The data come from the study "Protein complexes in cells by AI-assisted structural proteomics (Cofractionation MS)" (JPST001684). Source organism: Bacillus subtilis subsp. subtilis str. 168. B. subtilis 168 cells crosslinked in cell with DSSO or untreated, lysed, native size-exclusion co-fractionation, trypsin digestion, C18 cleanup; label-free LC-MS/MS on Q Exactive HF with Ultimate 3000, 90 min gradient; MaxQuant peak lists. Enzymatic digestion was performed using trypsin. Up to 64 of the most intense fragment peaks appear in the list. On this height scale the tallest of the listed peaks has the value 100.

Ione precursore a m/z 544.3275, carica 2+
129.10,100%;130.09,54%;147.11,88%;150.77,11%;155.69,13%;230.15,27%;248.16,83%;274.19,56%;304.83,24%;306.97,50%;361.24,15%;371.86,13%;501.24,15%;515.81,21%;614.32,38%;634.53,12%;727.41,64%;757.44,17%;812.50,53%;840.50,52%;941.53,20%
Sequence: RSQELLITK
Confidence: confident
Mods: none; Molecular formula: C47H86N14O15; Calculated mass: 1086.6397 Da; Mass error: +0.7 ppm; Bond coverage: 5 of 8; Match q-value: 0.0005; Protein match: Uncharacterized protein YqaP (yqaP, P45913); Location: 189-197; Neutral mass: 1086.640 Da; Residues the ladder does not order: R1-E4
Peak annotations: 147.11 [y1]; 248.16 [y2]; 361.24 [y3]; 501.24 [b4]; 614.32 [b5]; 727.41 [b6]; 840.50 [b7]; 941.53 [b8]; 129.10 [y1-H2O]; 130.09 [y1-NH3]; 230.15 [y2-H2O]; 812.50 [a7]